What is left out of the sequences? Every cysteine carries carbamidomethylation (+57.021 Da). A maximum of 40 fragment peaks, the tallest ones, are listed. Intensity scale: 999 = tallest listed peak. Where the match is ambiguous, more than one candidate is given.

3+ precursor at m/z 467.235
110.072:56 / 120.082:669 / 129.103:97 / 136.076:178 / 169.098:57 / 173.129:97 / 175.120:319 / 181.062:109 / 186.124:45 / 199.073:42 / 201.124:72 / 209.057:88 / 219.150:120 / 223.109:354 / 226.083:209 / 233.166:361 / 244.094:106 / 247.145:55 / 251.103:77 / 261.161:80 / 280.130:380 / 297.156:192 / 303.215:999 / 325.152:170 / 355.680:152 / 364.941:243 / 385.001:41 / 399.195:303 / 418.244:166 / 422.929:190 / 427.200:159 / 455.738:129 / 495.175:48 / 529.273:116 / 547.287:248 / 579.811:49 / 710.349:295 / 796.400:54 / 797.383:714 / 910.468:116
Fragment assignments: y1 +R 175.120, y2 +K 303.215, y3 +D 418.244, y4 +Q(+0.98) 547.287, y5 +Y 710.349, y5²⁺ 355.680, y6 +S 797.383, y6²⁺ 399.195, y7 +L 910.468, y7²⁺ 455.738, y8²⁺ +F 529.273, b2 +EN 244.094, b2-H2O 226.083, b3-H2O 325.152, int(LS-CO) 173.129, int(LS) 201.124, int(VF-CO) 219.150, int(SY-CO) 223.109, int(FL-CO) 233.166, int(VF) 247.145, int(SY) 251.103, int(FL) 261.161, int(SYQ(+0.98)D) 495.175, imm(F) 120.082, imm(Y) 136.076
Candidate sequences:
1. ENVFLSYQ(+0.98)DKR (secure)
Chemical formula: C62H94N16O21; Theoretical neutral mass: 1398.6779 Da; Share of listed intensity explained: 77%; Species: Homo sapiens; Order taken from the database: E1-N2

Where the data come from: Derived from Homo sapiens. The digestion used trypsin. Note that fragmentation was by HCD.